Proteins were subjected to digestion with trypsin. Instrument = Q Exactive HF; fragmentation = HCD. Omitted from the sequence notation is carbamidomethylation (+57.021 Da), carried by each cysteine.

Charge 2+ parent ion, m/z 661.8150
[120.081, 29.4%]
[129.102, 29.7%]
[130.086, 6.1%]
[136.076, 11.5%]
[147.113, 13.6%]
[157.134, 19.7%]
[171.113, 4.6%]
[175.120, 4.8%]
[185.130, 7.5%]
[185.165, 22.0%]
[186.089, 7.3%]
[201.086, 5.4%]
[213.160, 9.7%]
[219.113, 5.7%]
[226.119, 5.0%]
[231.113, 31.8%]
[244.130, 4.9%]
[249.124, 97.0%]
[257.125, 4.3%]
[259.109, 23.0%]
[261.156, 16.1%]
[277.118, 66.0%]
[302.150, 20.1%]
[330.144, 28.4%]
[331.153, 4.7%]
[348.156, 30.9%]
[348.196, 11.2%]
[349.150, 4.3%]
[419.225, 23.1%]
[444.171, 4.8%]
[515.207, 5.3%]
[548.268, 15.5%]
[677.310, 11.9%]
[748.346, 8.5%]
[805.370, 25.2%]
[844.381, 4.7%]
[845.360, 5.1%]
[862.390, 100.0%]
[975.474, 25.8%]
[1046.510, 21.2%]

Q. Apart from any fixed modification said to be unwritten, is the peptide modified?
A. Modifications to report: none.

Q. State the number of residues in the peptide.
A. Its length is 13 residues.

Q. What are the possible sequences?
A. EFALGGAEEASNK
Estimated confidence: high
Other contenders: none

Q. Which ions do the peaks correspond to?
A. F immonium at 120.08; y1-H2O at 129.10; y1-NH3 at 130.09; y1 at 147.11; internal AL-CO at 157.13; internal LG at 171.11; internal AL at 185.13; internal GGA at 186.09; internal AE at 201.09; internal FA at 219.11; y2-NH3 at 244.13; a2 at 249.12; b2-H2O at 259.11; y2 at 261.16; b2 at 277.12; b3-H2O at 330.14; b3 at 348.16; y4 at 419.23; y5 at 548.27; y6 at 677.31; y7 at 748.35; y8 at 805.37; y9-H2O at 844.38; y9-NH3 at 845.36; y9 at 862.39; y10 at 975.47; y11 at 1046.51